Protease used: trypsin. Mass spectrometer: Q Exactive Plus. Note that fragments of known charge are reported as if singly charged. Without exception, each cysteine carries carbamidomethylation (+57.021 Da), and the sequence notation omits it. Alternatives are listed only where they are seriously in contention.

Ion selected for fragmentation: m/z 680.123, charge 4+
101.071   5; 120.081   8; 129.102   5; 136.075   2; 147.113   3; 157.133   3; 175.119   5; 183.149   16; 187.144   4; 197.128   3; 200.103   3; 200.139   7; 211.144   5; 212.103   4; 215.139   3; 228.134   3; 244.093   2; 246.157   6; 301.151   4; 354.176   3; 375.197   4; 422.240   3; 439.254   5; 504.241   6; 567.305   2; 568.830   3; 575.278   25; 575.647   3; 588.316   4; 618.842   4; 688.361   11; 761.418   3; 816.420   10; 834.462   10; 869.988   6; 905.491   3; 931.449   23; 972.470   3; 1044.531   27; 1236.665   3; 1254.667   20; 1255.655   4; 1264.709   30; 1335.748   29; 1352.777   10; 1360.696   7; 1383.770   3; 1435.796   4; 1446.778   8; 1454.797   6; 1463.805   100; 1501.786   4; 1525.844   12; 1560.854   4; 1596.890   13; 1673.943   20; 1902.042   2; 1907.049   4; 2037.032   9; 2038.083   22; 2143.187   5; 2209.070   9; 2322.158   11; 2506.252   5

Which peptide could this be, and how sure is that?
NIKVGRPSNIGQAQPIIDQLAEEAR
Confidence: near certain
Could also be: -

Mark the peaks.
* 101.071 = immonium Q
* 175.119 = y1
* 183.149 = internal PI-CO
* 200.103 = internal QA
* 200.139 = a2
* 211.144 = internal PI
* 228.134 = b2
* 244.093 = internal DQ
* 246.157 = y2
* 375.197 = y3
* 422.240 = b12(3+)
* 439.254 = internal PIID
* 504.241 = y4
* 568.830 = b11(2+)
* 575.278 = y5
* 688.361 = y6
* 816.420 = y7
* 931.449 = y8
* 1044.531 = y9
* 1236.665 = b23(2+)
* 1254.667 = y11
* 1264.709 = b12
* 1335.748 = b13
* 1446.778 = b14-NH3
* 1463.805 = b14
* 1560.854 = b15
* 1673.943 = b16
* 1902.042 = b18
* 2143.187 = b20

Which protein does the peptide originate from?
Poly(U)-binding-splicing factor PUF60 (PUF60, Q9UHX1), residues 199 to 223.

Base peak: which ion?
m/z 1463.805 represents b14, namely the first 14 residues (NIKVGRPSNIGQAQ), charge 1+.